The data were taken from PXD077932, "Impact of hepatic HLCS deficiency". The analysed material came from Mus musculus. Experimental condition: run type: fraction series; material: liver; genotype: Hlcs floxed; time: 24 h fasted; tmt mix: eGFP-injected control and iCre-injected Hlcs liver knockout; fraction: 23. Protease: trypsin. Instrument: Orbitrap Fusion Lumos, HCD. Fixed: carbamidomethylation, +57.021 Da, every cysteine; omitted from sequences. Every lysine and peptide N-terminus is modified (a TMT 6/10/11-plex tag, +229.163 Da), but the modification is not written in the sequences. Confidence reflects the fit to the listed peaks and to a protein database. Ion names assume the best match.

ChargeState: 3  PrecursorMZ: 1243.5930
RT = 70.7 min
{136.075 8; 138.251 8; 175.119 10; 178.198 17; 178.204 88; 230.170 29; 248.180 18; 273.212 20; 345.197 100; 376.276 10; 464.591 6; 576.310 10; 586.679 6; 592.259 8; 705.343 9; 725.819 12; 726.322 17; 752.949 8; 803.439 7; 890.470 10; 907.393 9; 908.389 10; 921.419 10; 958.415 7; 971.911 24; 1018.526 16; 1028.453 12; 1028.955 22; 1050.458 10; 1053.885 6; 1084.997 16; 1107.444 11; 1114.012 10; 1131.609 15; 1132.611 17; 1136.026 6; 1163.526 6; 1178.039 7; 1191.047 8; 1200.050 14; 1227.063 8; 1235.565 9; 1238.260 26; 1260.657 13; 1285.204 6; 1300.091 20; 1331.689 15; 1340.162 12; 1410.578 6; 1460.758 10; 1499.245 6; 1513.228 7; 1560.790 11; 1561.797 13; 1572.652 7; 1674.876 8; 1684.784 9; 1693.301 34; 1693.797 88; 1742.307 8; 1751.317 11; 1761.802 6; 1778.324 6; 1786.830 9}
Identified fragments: imm. Y 136.075, y1 175.119, intact tag 230.170, b1 345.197, y5 576.310, b3 592.259, b4 705.343, b10++ 725.819, b10++ isotope 726.322, y7 803.439, y8 890.470, b13++ 907.393, b6 921.419, b14++ 971.911, y9 1018.526, b15++ 1028.453, b15++ isotope 1028.955, b7 1050.458, b16++ 1084.997, y10 1131.609, y10 isotope 1132.611, y11 1260.657, y12 1331.689, y23++ 1340.162, y14 1560.790, y14 isotope 1561.797
Peptide: N(deam)SCISEEERDAYEELLTQAEIQSNISTVNR [99%]
Mods: deamidation on N1 | Chemical formula: C151[13C]4H251N42[15N]O61S | Monoisotopic mass: 3727.7686 Da | Precursor mass error: -3.1 ppm | Source protein: Ras GTPase-activating-like protein IQGAP2 (Iqgap2, Q3UQ44) | Residues: 274-303 | Observed mass: 3727.757 Da